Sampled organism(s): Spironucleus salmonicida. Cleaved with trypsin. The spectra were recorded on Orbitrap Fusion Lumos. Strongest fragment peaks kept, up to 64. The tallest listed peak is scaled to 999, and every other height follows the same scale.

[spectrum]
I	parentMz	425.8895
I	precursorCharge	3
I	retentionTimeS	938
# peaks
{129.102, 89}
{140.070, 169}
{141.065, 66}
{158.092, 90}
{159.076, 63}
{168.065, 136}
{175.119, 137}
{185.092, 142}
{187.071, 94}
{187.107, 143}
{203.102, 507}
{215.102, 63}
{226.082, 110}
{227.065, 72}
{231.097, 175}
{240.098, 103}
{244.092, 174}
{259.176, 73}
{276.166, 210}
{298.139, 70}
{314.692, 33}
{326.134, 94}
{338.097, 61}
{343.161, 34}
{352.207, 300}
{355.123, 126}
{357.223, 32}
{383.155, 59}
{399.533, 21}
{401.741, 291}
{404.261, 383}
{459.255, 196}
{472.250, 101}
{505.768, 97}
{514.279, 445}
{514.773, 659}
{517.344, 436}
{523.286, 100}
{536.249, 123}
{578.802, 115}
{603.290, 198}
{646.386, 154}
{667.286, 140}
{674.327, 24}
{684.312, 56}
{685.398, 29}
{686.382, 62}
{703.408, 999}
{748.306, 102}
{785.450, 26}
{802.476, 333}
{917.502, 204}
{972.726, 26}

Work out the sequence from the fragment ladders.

The precursor at m/z 425.8895, charge 3+, has a neutral mass of 1274.647 Da.

For the y series, read from the C-terminus and start from water plus a proton (19.018):
y1 175.119: +156.101 = R
y2 276.166: +101.047 = T
y3 404.261: +128.095 = K
y4 517.344: +113.083 = L/I
y5 646.386: +129.042 = E
y6 703.408: +57.022 = G
y7 802.476: +99.068 = V
y8 917.502: +115.026 = D
The whole peptide (MH+) lies 358.15 above the last y ion, matching an unassigned stretch

Together the steps give {358.15}DVGELKTR, with each open stretch written as its mass. Each L may be isoleucine.

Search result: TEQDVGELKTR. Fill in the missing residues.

Gap 358.15 -> TEQ (358.149)
Whole peptide: calculated 1274.647 Da, measured 1274.647.

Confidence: near certain
Ion assignments: y1-NH3 158.092, internal GE-CO 159.076, y1 175.119, internal GE 187.071, internal DV-CO 187.107, a2 203.102, internal DV 215.102, b2 231.097, internal QD 244.092, y4^2 259.176, y2 276.166, y5-H2O^2 314.692, internal QDV 343.161, y6^2 352.207, y7^2 401.741, y3 404.261, y8^2 459.255, y9-H2O^2 514.279, y9-NH3^2 514.773, y4 517.344, y9^2 523.286, y10-H2O^2 578.802, y5 646.386, y6-H2O 685.398, y6-NH3 686.382, y6 703.408, y7-NH3 785.450, y7 802.476, y8 917.502